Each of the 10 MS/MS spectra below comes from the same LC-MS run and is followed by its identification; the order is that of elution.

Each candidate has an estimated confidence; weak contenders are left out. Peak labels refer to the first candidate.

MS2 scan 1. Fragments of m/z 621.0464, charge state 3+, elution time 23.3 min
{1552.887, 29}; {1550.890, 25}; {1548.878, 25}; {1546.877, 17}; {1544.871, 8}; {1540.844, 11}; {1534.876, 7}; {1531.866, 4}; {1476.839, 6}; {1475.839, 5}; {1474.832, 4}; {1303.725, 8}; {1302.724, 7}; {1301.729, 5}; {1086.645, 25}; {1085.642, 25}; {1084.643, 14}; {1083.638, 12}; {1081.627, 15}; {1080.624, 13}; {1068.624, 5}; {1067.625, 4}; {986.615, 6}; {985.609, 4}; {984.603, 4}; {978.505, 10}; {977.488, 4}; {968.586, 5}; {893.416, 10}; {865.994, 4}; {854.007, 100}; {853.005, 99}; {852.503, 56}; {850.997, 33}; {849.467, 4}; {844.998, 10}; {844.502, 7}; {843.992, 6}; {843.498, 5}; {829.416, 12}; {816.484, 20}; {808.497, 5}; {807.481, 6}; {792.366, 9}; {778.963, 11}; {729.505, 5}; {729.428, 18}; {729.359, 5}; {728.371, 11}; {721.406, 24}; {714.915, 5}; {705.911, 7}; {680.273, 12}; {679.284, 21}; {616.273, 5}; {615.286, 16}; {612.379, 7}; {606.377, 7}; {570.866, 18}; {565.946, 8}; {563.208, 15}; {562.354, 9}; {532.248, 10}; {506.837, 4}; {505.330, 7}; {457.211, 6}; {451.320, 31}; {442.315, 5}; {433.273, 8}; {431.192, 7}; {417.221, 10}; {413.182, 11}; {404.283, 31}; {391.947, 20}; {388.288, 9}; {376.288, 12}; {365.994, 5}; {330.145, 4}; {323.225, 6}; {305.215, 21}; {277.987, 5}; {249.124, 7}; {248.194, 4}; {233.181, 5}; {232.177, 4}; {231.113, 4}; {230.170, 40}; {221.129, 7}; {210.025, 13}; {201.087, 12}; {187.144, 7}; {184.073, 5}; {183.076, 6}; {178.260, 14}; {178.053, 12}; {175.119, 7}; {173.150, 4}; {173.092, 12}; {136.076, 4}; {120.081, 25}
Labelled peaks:
mz,ion
451.320,y1 +K[TMTpro]
442.315,y2²⁺ +K[TMTpro]
506.837,y3²⁺ +E
570.866,y4²⁺ +Q
729.428,y7²⁺ +TTD
404.283,b1 +[TMTpro]-V
505.330,b2 +T
606.377,b3 +T
721.406,b4 +D
849.467,b5 +Q
978.505,b6 +E
705.911,b7²⁺ +K[TMTpro]
562.354,y4-NH3²⁺
376.288,a1
305.215,tag ion
ID: [TMTpro]-VTTDQEK[TMTpro]K[TMTpro] (fairly high)
Chemical formula: C63[13C]21H144N14[15N]6O25; Error: +1.9 ppm; Matched intensity: 16%; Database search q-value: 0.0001

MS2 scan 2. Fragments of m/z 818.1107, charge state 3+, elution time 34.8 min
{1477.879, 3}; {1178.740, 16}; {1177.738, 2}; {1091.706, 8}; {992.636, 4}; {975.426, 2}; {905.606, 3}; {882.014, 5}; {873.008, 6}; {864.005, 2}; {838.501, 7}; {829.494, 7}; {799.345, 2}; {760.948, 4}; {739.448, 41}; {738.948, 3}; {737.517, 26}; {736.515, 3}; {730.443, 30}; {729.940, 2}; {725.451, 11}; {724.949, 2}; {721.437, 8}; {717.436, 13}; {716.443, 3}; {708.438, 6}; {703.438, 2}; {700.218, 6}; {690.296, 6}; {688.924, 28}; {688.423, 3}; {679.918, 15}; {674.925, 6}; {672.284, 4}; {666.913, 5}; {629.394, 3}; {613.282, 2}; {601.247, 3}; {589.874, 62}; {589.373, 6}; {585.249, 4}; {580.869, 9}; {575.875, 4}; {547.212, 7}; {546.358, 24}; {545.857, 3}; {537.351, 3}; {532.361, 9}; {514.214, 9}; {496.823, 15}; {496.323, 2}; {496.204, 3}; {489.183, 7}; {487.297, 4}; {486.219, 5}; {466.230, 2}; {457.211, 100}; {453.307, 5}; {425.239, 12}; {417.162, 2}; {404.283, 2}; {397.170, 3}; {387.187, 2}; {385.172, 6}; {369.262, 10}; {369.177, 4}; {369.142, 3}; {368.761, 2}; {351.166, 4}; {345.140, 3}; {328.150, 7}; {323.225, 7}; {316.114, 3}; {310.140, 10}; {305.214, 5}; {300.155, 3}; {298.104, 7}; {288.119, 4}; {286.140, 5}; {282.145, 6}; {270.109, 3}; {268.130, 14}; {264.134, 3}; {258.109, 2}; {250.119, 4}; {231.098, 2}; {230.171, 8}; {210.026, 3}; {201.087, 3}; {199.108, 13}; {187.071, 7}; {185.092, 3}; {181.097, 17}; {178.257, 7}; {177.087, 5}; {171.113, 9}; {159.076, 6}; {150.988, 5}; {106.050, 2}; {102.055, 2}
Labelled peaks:
mz,ion
106.050,y1 +S
177.087,y2 +A
690.296,y7
975.426,y10 +PTS
737.517,b1 +[TMTpro]-K[TMTpro]
369.262,b1²⁺
905.606,b3 +PA
453.307,b3²⁺
992.636,b4 +S
496.823,b4²⁺
1091.706,b5 +V
546.358,b5²⁺
1178.740,b6 +S
589.874,b6²⁺
688.924,b8²⁺ +PT
1477.879,b9 +T
739.448,b9²⁺
838.501,b11²⁺ +PT
882.014,b12²⁺ +S
159.076,y2-H2O
288.119,y3-H2O
345.140,y4-H2O
672.284,y7-H2O
537.351,b5-H2O²⁺
580.869,b6-H2O²⁺
629.394,b7-H2O²⁺
679.918,b8-H2O²⁺
730.443,b9-H2O²⁺
829.494,b11-H2O²⁺
873.008,b12-H2O²⁺
171.113,int. PT-CO
181.097,int. PT-H2O
185.092,int. SP
187.071,int. EG
199.108,int. PT
201.087,int. EA
231.098,int. TE
258.109,int. GEA
268.130,int. SPT-H2O
282.145,int. PTT-H2O
286.140,int. SPT
298.104,int. EGE-H2O
300.155,int. PTT
310.140,int. PTE-H2O
316.114,int. EGE
328.150,int. PTE
385.172,int. PTEG
387.187,int. SPTT
417.162,int. TEGE
514.214,int. PTEGE
585.249,int. PTEGEA
613.282,int. PTSPTE
102.055,E immonium
305.214,tag ion
ID: [TMTpro]-K[TMTpro]PASVSPTTPTSPTEGEAS (high)
Chemical formula: C93[13C]14H176N22[15N]4O38; Error: +4.6 ppm; Matched intensity: 62%; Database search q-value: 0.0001

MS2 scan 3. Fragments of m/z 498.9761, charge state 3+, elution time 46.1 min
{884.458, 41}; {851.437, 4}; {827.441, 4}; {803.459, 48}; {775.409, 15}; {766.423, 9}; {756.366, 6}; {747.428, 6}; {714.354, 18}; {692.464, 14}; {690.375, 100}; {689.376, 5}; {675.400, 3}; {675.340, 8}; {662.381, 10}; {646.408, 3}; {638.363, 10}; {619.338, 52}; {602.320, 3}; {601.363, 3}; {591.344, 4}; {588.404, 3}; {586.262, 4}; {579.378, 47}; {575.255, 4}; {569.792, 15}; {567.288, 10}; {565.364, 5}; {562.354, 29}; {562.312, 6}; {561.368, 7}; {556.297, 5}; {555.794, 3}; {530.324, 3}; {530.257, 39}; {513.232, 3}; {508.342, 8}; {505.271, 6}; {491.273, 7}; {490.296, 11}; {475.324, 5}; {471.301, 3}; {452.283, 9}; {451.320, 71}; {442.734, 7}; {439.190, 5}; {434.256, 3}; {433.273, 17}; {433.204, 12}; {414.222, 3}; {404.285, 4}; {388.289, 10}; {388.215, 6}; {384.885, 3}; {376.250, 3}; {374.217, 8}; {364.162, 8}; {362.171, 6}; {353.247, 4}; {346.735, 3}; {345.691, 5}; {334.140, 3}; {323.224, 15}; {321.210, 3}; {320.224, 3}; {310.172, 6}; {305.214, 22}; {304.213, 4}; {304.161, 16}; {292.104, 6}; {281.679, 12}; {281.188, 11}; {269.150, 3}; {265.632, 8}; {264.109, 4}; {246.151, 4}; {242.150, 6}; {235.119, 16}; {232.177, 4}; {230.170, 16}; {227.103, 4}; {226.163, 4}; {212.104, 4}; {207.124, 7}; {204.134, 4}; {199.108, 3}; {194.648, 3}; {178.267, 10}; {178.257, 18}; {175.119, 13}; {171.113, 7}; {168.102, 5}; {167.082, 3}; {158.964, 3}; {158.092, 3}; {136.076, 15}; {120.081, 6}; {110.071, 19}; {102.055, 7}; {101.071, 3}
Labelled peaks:
mz,ion
451.320,y1 +K[TMTpro]
226.163,y1²⁺
579.378,y2 +Q
692.464,y3 +L
346.735,y3²⁺
433.273,b1 +[TMTpro]-Q
490.296,b2 +G
619.338,b3 +E
690.375,b4 +A
803.459,b5 +L
561.368,y2-H2O
562.354,y2-NH3
281.679,y2-NH3²⁺
591.344,a3
662.381,a4
101.071,Q immonium
102.055,E immonium
305.214,tag ion
ID: [TMTpro]-QGEALLQK[TMTpro] (high)
Chemical formula: C54[13C]14H117N13[15N]4O19; Error: +0.1 ppm; Matched intensity: 43%; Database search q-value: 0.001

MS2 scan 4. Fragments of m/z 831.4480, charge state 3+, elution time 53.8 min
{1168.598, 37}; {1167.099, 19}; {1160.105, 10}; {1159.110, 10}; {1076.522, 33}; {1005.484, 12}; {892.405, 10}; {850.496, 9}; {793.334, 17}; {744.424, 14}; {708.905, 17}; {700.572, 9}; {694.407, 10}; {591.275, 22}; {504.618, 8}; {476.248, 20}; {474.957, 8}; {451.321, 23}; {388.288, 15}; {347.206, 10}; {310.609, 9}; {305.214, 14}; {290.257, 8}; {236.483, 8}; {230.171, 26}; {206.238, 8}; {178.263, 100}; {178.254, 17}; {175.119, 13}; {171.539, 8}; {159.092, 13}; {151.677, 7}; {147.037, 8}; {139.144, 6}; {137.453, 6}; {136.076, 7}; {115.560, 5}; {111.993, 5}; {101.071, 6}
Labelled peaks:
mz,ion
175.119,y1 +R
347.206,y3 +AT
476.248,y4 +E
591.275,y5 +D
793.334,y7 +SD
892.405,y8 +V
1005.484,y9 +L
1076.522,y10 +A
708.905,b8²⁺
744.424,b9²⁺ +A
850.496,b11²⁺ +LV
305.214,tag ion
ID: [TMTpro]-TK[TMTpro]FGSTADALVSDDEATR (fairly high)
Chemical formula: C94[13C]14H176N24[15N]4O38; Error: +6.8 ppm; Matched intensity: 33%; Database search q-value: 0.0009

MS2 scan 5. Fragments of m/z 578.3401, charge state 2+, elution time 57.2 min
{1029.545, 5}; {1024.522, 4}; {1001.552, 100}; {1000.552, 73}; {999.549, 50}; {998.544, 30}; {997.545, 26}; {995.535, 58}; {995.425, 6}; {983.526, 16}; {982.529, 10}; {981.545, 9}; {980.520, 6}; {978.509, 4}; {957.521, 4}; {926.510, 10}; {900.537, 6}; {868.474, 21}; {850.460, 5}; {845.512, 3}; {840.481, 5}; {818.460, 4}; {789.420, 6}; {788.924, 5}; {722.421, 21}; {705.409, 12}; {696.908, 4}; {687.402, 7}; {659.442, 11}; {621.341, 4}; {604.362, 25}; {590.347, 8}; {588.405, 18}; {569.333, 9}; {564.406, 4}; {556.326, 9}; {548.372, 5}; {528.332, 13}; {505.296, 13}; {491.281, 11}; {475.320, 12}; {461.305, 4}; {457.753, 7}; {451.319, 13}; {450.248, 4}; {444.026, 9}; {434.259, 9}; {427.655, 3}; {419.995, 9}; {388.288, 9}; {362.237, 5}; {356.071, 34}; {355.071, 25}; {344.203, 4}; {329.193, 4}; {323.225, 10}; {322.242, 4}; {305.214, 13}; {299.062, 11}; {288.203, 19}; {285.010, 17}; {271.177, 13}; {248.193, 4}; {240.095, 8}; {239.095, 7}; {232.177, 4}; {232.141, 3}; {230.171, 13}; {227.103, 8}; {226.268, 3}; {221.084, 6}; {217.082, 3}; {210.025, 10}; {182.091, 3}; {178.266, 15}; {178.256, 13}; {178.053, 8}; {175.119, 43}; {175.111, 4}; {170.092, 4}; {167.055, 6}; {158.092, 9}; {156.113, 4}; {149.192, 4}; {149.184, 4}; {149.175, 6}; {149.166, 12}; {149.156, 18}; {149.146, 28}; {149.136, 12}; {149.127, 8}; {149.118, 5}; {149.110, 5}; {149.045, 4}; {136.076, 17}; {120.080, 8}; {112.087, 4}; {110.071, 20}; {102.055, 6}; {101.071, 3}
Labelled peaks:
mz,ion
175.119,y1 +R
288.203,y2 +I
722.421,y6
434.259,b1 +[TMTpro]-E
505.296,b2 +A
604.362,b3 +V
705.409,b4 +T
868.474,b5 +Y
158.092,y1-NH3
271.177,y2-NH3
687.402,b4-H2O
850.460,b5-H2O
840.481,a5
569.333,p-H2O²⁺
102.055,E immonium
112.087,R-NH3 immonium
136.076,Y immonium
305.214,tag ion
ID: [TMTpro]-EAVTYIR (fairly high)
Chemical formula: C46[13C]7H87N11[15N]2O15; Error: +3.1 ppm; Matched intensity: 21%; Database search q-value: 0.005

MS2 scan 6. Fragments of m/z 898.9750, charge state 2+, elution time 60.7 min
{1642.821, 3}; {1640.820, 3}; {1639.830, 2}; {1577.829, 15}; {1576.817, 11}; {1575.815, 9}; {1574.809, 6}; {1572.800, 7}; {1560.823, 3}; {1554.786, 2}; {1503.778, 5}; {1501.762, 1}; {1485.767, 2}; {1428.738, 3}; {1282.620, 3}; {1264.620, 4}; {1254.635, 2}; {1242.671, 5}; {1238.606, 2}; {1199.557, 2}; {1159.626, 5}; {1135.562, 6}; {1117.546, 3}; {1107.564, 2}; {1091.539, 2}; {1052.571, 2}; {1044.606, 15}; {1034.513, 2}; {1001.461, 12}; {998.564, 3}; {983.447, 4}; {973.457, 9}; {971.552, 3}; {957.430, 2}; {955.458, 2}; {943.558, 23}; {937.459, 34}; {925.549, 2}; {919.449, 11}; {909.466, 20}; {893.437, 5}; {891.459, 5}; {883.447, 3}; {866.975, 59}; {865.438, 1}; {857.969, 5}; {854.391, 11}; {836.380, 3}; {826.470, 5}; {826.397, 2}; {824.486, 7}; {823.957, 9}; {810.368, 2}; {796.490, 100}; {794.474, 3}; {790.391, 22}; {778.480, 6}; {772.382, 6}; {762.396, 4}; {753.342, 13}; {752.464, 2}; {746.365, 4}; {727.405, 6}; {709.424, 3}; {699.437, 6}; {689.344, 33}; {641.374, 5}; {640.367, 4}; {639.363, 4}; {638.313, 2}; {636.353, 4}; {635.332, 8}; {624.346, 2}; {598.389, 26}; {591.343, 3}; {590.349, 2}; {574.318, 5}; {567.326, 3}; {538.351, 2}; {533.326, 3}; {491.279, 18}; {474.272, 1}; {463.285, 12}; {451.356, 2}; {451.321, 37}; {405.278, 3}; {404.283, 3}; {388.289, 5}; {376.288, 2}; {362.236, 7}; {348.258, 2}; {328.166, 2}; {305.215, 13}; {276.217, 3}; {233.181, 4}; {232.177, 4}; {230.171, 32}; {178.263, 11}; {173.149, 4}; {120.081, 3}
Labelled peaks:
mz,ion
451.321,y1 +K[TMTpro]
598.389,y2 +F
699.437,y3 +T
796.490,y4 +P
943.558,y5 +F
1044.606,y6 +T
1159.626,y7 +D
362.236,b1 +[TMTpro]-G
491.279,b2 +E
638.313,b3 +M[Oxidation]
753.342,b4 +D
854.391,b5 +T
1001.461,b6 +F
1199.557,b8 +PT
778.480,y4-H2O
925.549,y5-H2O
1242.671,y8-CH4SO
574.318,b3-CH4SO
689.344,b4-CH4SO
790.391,b5-CH4SO
836.380,b5-H2O
937.459,b6-CH4SO
983.447,b6-H2O
1034.513,b7-CH4SO
1135.562,b8-CH4SO
463.285,a2
826.397,a5
973.457,a6
866.975,p-CH4SO²⁺
120.081,F immonium
305.215,tag ion
ID: [TMTpro]-GEM[Oxidation]DTFPTFK[TMTpro] (high)
Chemical formula: C69[13C]14H127N13[15N]4O24S; Error: +2.4 ppm; Matched intensity: 61%; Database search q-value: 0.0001

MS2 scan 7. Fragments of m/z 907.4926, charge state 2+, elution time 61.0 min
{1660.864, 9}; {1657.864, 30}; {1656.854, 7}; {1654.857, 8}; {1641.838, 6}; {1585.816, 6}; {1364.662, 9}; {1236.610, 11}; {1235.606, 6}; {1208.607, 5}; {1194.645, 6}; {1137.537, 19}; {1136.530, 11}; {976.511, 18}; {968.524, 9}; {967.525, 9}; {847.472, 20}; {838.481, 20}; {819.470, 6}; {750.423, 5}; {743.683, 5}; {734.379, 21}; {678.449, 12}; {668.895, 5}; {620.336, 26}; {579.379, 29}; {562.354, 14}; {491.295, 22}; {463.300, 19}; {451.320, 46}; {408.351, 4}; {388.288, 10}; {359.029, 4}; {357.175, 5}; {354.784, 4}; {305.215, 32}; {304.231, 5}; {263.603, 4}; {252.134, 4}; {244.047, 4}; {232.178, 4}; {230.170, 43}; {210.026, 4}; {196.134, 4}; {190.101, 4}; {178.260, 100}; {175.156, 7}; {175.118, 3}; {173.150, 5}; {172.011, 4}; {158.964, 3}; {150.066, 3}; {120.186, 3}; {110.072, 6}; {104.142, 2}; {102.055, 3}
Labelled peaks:
mz,ion
451.320,y1 +K[TMTpro]
579.379,y2 +Q
678.449,y3 +V
838.481,y4 +C[Carbamidomethyl]
967.525,y5 +E
1194.645,y7 +NL
491.295,b1 +[TMTpro]-W
620.336,b2 +E
734.379,b3 +N
847.472,b4 +L
976.511,b5 +E
1136.530,b6 +C[Carbamidomethyl]
1235.606,b7 +V
562.354,y2-NH3
463.300,a1
819.470,a4
357.175,int. ENL
102.055,E immonium
305.215,tag ion
968.524,y5+i
ID: [TMTpro]-WENLEC[Carbamidomethyl]VQK[TMTpro] (high)
Chemical formula: C68[13C]14H130N16[15N]4O23S; Error: +0.9 ppm; Matched intensity: 48%; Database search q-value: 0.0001

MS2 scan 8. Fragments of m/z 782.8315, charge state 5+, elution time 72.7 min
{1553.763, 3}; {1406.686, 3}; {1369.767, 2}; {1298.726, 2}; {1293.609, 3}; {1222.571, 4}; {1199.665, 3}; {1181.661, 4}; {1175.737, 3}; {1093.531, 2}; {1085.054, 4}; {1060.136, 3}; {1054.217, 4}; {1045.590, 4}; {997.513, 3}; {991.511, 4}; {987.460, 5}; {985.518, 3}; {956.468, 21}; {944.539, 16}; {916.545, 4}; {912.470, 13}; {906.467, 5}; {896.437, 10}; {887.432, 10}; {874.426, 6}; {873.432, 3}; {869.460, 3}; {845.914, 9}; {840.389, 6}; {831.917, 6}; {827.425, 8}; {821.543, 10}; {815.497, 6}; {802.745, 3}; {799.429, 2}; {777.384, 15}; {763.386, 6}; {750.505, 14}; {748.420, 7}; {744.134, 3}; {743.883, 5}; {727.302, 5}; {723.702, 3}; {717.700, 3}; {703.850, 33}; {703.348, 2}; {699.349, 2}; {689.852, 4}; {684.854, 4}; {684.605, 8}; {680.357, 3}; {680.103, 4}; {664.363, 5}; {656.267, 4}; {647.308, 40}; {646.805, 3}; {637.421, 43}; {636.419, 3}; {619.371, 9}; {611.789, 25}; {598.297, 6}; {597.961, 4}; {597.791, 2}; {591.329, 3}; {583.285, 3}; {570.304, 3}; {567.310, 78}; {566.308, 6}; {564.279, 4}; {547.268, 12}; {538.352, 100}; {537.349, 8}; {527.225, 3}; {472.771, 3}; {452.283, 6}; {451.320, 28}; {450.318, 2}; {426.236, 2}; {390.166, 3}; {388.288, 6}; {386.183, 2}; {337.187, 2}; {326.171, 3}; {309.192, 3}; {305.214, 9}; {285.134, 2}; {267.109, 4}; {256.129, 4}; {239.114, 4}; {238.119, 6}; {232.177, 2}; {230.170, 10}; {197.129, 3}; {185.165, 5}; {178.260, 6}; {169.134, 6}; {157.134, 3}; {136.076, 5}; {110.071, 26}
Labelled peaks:
mz,ion
451.320,y1 +K[TMTpro]
538.352,y2 +S
637.421,y3 +V
750.505,y4 +L
821.543,y5 +A
1175.737,y9
1060.136,y15²⁺
452.283,b1 +[TMTpro]-F
567.310,b2 +D
664.363,b3 +P
827.425,b4 +Y
956.468,b5 +E
1093.531,b6 +H
547.268,b6²⁺
1222.571,b7 +E
611.789,b7²⁺
1293.609,b8 +A
647.308,b8²⁺
1406.686,b9 +L
703.850,b9²⁺
1553.763,b10 +F
777.384,b10²⁺
845.914,b11²⁺ +H
564.279,b11³⁺
896.437,b12²⁺ +T
597.961,b12³⁺
869.460,b17³⁺
912.470,b18³⁺ +E
997.513,b21³⁺ +PGT
1054.217,b23³⁺ +VA
887.432,b12-H2O²⁺
799.429,a4
169.134,int. PV-CO
197.129,int. PV
238.119,int. PGT-H2O
239.114,int. HT
256.129,int. PGT
267.109,int. EH
285.134,int. FH
326.171,int. PVE
386.183,int. FHT
390.166,int. PYE
426.236,int. PGTVA
527.225,int. PYEH
619.371,int. EGK[TMTpro]
656.267,int. PYEHE
727.302,int. PYEHEA
748.420,int. EGK[TMTpro]E
815.497,int. PVEGK[TMTpro]
944.539,int. PVEGK[TMTpro]E
110.071,H immonium
136.076,Y immonium
305.214,tag ion
598.297,b12³⁺+i
ID: [TMTpro]-FDPYEHEALFHTPVEGK[TMTpro]EPGTVALVSK[TMTpro] (high)
Chemical formula: C162[13C]21H280N36[15N]6O51; Error: +2.0 ppm; Matched intensity: 78%; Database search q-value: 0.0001

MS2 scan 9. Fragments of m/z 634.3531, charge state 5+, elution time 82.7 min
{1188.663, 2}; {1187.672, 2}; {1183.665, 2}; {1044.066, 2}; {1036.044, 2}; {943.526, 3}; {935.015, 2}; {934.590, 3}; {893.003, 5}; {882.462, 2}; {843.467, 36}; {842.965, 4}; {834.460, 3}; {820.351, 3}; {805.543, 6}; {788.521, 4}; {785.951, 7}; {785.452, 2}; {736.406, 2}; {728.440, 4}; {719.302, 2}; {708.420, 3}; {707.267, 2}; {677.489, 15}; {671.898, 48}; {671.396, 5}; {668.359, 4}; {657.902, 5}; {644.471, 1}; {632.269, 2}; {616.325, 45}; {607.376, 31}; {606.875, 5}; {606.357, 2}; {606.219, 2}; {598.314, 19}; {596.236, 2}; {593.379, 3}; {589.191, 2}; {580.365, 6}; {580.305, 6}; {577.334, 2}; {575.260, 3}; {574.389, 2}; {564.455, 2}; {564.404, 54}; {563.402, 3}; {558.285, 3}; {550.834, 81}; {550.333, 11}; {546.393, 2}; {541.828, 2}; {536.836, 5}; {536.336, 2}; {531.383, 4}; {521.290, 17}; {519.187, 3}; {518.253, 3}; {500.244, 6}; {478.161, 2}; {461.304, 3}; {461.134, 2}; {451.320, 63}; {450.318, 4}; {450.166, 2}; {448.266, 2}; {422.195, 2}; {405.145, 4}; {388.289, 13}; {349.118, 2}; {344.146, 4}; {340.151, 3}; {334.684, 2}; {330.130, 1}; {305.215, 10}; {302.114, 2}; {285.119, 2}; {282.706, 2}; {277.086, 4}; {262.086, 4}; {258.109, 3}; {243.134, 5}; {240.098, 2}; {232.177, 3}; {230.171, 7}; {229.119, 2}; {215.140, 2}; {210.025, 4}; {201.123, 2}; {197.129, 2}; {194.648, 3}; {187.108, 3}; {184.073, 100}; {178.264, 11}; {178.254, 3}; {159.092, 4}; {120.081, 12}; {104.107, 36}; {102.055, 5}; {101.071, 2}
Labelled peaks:
mz,ion
451.320,y1 +K[TMTpro]
564.404,y2 +I
282.706,y2²⁺
677.489,y3 +I
805.543,y4 +Q
934.590,y5 +E
521.290,b2 +[TMTpro]-SE
668.359,b3 +F
550.834,b4²⁺ +K[TMTpro]
607.376,b5²⁺ +L
671.898,b6²⁺ +E
728.440,b7²⁺ +L
785.951,b8²⁺ +D
843.467,b9²⁺ +D
893.003,b10²⁺ +V
943.526,b11²⁺ +T
1044.066,b13²⁺ +SN
546.393,y2-H2O
788.521,y4-NH3
541.828,b4-H2O²⁺
834.460,b9-H2O²⁺
935.015,b11-NH3²⁺
201.123,int. VT
215.140,int. LE-CO
229.119,int. LD
240.098,int. EQ-H2O
243.134,int. LE
258.109,int. EQ
262.086,int. NM[Oxidation]
277.086,int. M[Oxidation]E
330.130,int. DDV
344.146,int. LDD
349.118,int. SNM[Oxidation]
405.145,int. M[Oxidation]EQ
450.166,int. TSNM[Oxidation]
478.161,int. SNM[Oxidation]E
519.187,int. NM[Oxidation]EQ
101.071,Q immonium
102.055,E immonium
120.081,F immonium
305.215,tag ion
ID: [TMTpro]-SEFK[TMTpro]LELDDVTSNM[Oxidation]EQIIK[TMTpro] (high)
Chemical formula: C121[13C]21H234N26[15N]6O45S; Error: +1.2 ppm; Matched intensity: 55%; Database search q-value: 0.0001

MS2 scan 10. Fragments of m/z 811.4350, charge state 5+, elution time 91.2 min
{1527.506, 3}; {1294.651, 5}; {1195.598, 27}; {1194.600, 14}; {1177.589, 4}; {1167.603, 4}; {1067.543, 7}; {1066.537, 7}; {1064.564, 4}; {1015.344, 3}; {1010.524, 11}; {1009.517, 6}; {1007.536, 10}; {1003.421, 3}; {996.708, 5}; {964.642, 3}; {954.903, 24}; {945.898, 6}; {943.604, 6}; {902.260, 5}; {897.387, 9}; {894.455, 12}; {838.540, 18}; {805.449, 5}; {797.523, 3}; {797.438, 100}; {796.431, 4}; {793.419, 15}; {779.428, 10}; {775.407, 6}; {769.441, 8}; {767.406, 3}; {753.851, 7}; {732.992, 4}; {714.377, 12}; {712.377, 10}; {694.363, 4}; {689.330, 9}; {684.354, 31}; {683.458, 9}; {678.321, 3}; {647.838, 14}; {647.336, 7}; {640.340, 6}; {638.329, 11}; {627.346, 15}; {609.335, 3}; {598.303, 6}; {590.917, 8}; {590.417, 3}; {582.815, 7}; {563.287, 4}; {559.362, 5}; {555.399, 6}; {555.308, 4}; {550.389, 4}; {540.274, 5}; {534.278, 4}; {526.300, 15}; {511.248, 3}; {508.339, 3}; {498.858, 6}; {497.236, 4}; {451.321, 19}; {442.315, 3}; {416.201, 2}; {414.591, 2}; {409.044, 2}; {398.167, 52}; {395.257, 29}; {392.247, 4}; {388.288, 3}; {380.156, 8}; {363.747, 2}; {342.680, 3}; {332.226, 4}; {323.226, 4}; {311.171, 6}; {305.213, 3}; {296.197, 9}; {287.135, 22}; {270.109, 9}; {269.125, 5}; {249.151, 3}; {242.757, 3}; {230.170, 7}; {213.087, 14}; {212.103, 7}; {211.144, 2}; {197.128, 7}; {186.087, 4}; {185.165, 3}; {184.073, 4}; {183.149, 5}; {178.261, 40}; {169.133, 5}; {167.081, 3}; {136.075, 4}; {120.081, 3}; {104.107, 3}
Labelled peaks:
mz,ion
451.321,y1 +K[TMTpro]
442.315,y2²⁺ +K[TMTpro]
996.708,y3 +L
498.858,y3²⁺
555.399,y4²⁺ +I
590.917,y5²⁺ +A
683.458,y7²⁺ +NA
732.992,y8²⁺ +V
838.540,y10²⁺ +PN
559.362,y10³⁺
943.604,y12²⁺ +PL
779.428,b4
894.455,b5 +D
1007.536,b6 +L
1064.564,b7 +G
305.213,tag ion
ID: [TMTpro]-TMLEDLGM[Oxidation]DNEGDDDPVPLPNVNAAILK[TMTpro]K[TMTpro] (fairly high)
Chemical formula: C157[13C]21H293N37[15N]6O58S2; Error: +2.9 ppm; Matched intensity: 14%; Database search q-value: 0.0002

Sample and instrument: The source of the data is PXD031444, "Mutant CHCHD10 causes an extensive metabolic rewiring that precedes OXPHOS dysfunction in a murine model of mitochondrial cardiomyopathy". This sample is of Mus musculus origin. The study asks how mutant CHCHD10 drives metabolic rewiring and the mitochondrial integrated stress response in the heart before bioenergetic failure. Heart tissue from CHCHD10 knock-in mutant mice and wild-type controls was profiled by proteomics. Recorded for this sample: material: heart. Digestion protease: trypsin. Note that the data were acquired on Orbitrap Fusion Lumos with HCD fragmentation.